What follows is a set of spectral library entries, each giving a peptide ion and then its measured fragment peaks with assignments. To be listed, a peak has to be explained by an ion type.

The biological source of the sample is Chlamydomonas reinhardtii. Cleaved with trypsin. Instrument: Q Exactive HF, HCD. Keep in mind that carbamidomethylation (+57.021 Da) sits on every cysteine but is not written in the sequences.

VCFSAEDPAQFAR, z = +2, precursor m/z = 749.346
101.071, int 19 [imm(Q)]; 120.081, int 345 [imm(F)]; 133.043, int 73 [imm(C(cam))]; 158.092, int 25 [y1-NH3+]; 159.076, int 39 [internal SA];
169.097, int 27 [internal PA]; 175.119, int 94 [y1+]; 217.097, int 43 [internal FS-H2O]; 232.112, int 183 [a2+]; 235.108, int 22 [internal FS];
246.156, int 49 [y2+]; 260.106, int 520 [b2+]; 280.111, int 118 [internal CF-CO]; 297.155, int 52 [internal PAQ]; 308.105, int 81 [internal CF];
316.113, int 24 [internal AED]; 377.127, int 56 [internal CFS-H2O]; 393.225, int 48 [y3+]; 395.140, int 34 [internal CFS]; 407.175, int 33 [b3+];
672.347, int 53 [y6-NH3+]; 689.372, int 1000 [y6+]; 804.399, int 129 [y7+]; 933.442, int 167 [y8+]; 1004.485, int 121 [y9+];
1073.496, int 23 [y10-H2O+]; 1091.511, int 256 [y10+]; 1238.585, int 302 [y11+]
Match confidence: 99%

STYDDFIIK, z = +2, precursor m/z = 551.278
120.081, int 380 [imm(F)]; 129.102, int 217 [y1-H2O+]; 130.086, int 163 [y1-NH3+]; 136.076, int 1000 [imm(Y)]; 147.113, int 356 [y1+];
161.092, int 530 [a2+]; 171.076, int 81 [b2-H2O+]; 189.087, int 289 [b2+]; 235.107, int 42 [internal DF-CO]; 237.123, int 157 [internal TY-CO];
247.107, int 48 [internal TY-H2O]; 260.196, int 324 [y2+]; 261.157, int 71 [internal FI]; 263.104, int 77 [internal DF]; 265.118, int 50 [internal TY];
279.098, int 48 [internal YD]; 373.281, int 97 [y3+]; 376.187, int 87 [internal DFI]; 378.130, int 252 [internal DDF]; 394.124, int 229 [internal YDD];
491.213, int 139 [internal DDFI]; 520.348, int 112 [y4+]; 541.193, int 166 [internal YDDF]; 635.378, int 125 [y5+]; 750.404, int 282 [y6+];
913.467, int 256 [y7+]
Match confidence: 99%

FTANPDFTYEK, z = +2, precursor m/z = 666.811
120.081, int 1000 [imm(F)]; 129.102, int 74 [y1-H2O+]; 130.086, int 77 [y1-NH3+]; 136.075, int 90 [imm(Y)]; 145.097, int 95 [internal TA-CO];
147.113, int 135 [y1+]; 155.081, int 42 [internal TA-H2O]; 158.093, int 49 [internal AN-CO]; 173.092, int 68 [internal TA]; 186.089, int 156 [internal AN];
212.103, int 38 [internal NP]; 213.087, int 104 [internal PD]; 221.128, int 632 [a2+]; 231.113, int 660 [b2-H2O+]; 249.123, int 344 [b2+];
258.146, int 78 [y2-H2O+]; 276.156, int 100 [y2+]; 287.135, int 68 [internal TAN]; 293.113, int 34 [internal YE]; 302.149, int 260 [b3-H2O+];
320.160, int 32 [b3+]; 360.155, int 86 [internal PDF]; 434.203, int 39 [b4+]; 439.219, int 193 [y3+]; 450.211, int 159 [y7++];
461.201, int 77 [internal PDFT]; 540.267, int 172 [y4+]; 624.267, int 49 [internal PDFTY]; 629.261, int 31 [b6-NH3+]; 687.333, int 184 [y5+];
753.305, int 63 [internal PDFTYE]; 802.353, int 77 [y6+]; 881.397, int 46 [y7-H2O+]; 899.414, int 611 [y7+]; 1013.461, int 123 [y8+];
1084.497, int 165 [y9+]
Match confidence: 99%

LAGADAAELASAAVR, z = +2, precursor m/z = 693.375
157.134, int 621 [a2+]; 175.119, int 433 [y1+]; 185.129, int 545 [b2+]; 200.103, int 124 [internal AGA]; 230.113, int 133 [internal ASA];
242.150, int 1000 [b3+]; 244.092, int 222 [internal GAD]; 258.109, int 126 [internal ADA]; 315.130, int 405 [internal AGAD]; 329.181, int 127 [internal SAAV];
345.223, int 110 [y3+]; 416.259, int 109 [y4+]; 428.212, int 128 [b5+]; 503.293, int 347 [y5+]; 574.332, int 546 [y6+];
687.414, int 618 [y7+]; 816.458, int 678 [y8+]; 887.494, int 781 [y9+]; 958.534, int 447 [y10+]; 1073.557, int 557 [y11+];
1144.586, int 126 [y12+]; 1201.613, int 416 [y13+]
Match confidence: 99%